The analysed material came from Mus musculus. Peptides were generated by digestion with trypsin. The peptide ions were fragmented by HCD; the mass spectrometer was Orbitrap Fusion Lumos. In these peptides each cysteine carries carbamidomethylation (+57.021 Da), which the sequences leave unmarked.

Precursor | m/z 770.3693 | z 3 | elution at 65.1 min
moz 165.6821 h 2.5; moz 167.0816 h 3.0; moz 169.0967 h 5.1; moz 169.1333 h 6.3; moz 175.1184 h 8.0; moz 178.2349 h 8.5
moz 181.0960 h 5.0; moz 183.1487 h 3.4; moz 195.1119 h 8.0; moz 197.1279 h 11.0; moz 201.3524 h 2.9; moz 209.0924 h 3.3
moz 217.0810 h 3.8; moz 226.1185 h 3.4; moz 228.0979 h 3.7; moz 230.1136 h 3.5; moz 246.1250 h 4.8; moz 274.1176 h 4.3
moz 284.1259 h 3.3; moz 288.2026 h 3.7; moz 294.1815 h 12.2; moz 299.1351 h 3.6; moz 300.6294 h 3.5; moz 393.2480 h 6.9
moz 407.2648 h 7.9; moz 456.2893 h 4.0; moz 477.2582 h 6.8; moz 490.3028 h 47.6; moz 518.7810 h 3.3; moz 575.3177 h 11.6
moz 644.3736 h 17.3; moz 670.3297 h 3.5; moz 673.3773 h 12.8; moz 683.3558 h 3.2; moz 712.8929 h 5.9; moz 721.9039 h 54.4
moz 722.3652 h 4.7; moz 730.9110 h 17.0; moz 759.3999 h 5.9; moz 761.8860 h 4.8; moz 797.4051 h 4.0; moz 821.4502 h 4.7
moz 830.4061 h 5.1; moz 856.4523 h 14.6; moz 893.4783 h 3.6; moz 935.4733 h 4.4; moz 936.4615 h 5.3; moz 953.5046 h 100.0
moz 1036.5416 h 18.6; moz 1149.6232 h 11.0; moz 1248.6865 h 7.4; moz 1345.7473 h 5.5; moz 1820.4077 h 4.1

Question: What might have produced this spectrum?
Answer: FFT(+79.97)RHPPVLT(+79.97)PPDQEVIR
Assignment confidence: confident, 99%
Other candidates: none in contention

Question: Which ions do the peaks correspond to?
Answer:
  953.50 y8
  721.90 y13-H3PO4++
  1036.54 y9-H3PO4
  644.37 y5
  856.45 y7
  673.38 y12-H3PO4++
  294.18 internal PPV
  575.32 y10-H3PO4++
  197.13 internal PV
  1149.62 y10-H3PO4
  195.11 internal PP
  175.12 y1
  407.26 internal PPVL
  1248.69 y11-H3PO4
  477.26 y8++
  169.13 internal PV-CO
  759.40 y6
  1345.75 y12-H3PO4
  761.89 y13-H2O++
  722.37 y12++
  288.20 y2

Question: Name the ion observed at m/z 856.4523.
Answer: The annotation at m/z 856.4523 is y7, which stands for the last 7 residues (PDQEVIR), charge 1+.

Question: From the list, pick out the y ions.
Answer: y1, y2, y5, y6, y7, y8 and y12.

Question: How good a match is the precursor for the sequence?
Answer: m/z calculated: 770.3675. Resulting error: +2.3 ppm.

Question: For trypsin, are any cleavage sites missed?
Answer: 1 altogether: after R4.